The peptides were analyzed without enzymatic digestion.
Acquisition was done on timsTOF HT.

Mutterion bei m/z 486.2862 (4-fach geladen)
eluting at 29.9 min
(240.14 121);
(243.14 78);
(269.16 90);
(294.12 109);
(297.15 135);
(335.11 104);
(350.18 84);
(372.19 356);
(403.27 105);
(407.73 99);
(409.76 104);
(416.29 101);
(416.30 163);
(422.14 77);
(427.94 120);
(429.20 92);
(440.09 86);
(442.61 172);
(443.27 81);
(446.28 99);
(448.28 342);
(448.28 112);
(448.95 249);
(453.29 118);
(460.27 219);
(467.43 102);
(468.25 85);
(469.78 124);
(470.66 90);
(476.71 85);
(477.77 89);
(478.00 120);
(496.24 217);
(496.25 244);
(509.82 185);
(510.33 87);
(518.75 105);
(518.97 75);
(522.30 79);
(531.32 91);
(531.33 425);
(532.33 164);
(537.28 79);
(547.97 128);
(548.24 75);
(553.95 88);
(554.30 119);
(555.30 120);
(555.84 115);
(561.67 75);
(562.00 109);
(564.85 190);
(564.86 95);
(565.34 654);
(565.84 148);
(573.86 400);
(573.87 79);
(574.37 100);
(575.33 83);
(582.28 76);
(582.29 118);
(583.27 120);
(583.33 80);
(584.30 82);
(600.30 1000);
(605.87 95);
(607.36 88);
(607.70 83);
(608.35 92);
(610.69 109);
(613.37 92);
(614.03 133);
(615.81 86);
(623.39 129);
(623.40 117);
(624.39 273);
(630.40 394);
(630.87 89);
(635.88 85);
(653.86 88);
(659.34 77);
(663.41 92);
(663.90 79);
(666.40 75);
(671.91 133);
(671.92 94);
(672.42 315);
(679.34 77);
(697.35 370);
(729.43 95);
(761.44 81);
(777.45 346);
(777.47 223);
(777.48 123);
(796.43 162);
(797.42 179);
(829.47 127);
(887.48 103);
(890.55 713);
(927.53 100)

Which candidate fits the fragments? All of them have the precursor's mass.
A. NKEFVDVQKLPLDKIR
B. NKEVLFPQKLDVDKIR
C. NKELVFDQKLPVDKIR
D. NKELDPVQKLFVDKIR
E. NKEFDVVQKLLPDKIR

D

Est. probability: 0.99
Peak annotations:
600.30	b5
890.55	y7
565.34	y9-NH3^2+
531.33	y4
573.86	y9^2+
630.40	y5
697.35	b6
372.19	b3
777.45	y13-NH3^2+
448.28	y11^3+
777.47	y6
564.85	y9-H2O^2+
509.82	y8^2+
416.30	y3
796.43	b7
671.91	y11^2+
623.39	y10^2+
583.27	b5-NH3
453.29	internal PVQK
582.29	b5-H2O
729.43	y12^2+
613.37	y5-NH3
663.41	y11-NH3^2+
468.25	b4-NH3
583.33	b10^2+
243.14	b2
679.34	b6-H2O